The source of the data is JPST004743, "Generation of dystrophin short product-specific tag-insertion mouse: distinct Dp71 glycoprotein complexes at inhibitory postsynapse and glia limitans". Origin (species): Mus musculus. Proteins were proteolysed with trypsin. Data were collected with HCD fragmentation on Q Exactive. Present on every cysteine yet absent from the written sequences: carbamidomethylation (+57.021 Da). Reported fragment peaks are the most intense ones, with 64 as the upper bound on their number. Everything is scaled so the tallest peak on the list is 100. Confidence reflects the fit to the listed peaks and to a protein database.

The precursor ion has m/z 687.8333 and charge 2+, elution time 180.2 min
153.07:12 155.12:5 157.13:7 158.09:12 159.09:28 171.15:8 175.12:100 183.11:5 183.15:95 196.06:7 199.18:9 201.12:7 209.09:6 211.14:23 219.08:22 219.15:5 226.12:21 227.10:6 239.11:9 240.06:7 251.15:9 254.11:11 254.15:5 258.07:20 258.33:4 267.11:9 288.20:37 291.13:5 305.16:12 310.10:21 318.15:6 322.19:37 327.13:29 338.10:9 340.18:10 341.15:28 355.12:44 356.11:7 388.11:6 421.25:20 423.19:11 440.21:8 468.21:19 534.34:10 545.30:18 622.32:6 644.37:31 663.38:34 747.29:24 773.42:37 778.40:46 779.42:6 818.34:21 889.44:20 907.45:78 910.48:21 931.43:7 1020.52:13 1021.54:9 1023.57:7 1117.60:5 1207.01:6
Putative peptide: [+27.9949]-DNPIEDELVFR
ID confidence: high, 90%
Calculated monoisotopic mass: 1373.6463 Da
Precursor error: +4.2 ppm
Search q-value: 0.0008
Protein: Tripartite motif-containing protein 3 (Trim3, Q9R1R2)
Location: 465-475
Species: Mus musculus
Order not fixed by the main ion series: D1-N2
Peak labels:
158.09  y1-NH3
175.12  y1
183.15  internal PI-CO
211.14  internal PI
240.06  b2-H2O
258.07  b2
305.16  y2-NH3
322.19  y2
327.13  a3
338.10  b3-NH3
340.18  internal PIE
355.12  b3
421.25  y3
468.21  b4
534.34  y4
663.38  y5
778.40  y6
889.44  y7-H2O
907.45  y7
1020.52  y8
1117.60  y9